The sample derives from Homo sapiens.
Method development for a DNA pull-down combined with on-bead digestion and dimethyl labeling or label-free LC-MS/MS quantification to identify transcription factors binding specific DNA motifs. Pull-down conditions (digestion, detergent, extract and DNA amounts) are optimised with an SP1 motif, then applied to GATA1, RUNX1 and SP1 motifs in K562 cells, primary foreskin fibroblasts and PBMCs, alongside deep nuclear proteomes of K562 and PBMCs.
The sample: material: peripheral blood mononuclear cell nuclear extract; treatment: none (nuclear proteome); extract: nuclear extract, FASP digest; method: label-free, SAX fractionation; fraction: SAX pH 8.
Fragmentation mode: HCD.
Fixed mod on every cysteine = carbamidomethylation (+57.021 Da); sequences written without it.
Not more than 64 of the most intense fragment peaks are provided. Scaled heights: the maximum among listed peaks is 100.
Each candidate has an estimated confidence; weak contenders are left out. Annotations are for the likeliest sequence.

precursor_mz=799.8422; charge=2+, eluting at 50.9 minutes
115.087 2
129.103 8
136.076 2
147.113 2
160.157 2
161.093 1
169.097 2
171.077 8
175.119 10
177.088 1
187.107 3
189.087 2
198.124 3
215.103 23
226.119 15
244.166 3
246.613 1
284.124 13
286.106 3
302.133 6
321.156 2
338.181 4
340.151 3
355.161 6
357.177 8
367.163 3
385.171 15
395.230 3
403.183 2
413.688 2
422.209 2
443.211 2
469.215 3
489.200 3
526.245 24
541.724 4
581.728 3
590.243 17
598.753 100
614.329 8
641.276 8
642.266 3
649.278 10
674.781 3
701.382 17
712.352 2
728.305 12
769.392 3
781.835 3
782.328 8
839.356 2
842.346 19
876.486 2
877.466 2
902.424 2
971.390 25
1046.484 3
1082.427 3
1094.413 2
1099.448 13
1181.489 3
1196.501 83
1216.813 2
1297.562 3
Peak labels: 175.119: y1, 338.181: y2, 526.245: y4, 641.276: y5, 728.305: y6, 842.346: y7, 971.390: y8, 1099.448: y9, 1196.501: y10, 598.753: y10^2, 649.278: y11^2, 215.103: b2, 302.133: b3, 403.183: b4, 321.156: y2-NH3, 1082.427: y9-NH3, 590.243: y10-NH3^2, 284.124: b3-H2O, 385.171: b4-H2O, 187.107: a2, 161.093: ST-CO internal, 171.077: ST-H2O internal, 189.087: ST internal, 198.124: PQ-CO internal, 226.119: PQ internal, 355.161: PQE internal, 136.076: imm(Y)
Best hit: VDSTPQENSDGMYR
Conf.: 99%
Chemical formula: C64H99N19O27S; Calculated mass: 1597.6678 Da; Error: +1.2 ppm; Matched intensity: 77%; Backbone bonds with an ion: 11 of 13; Species: Homo sapiens; Observed mass: 1597.670 Da; Residues the ladder does not order: V1-D2, G11-M12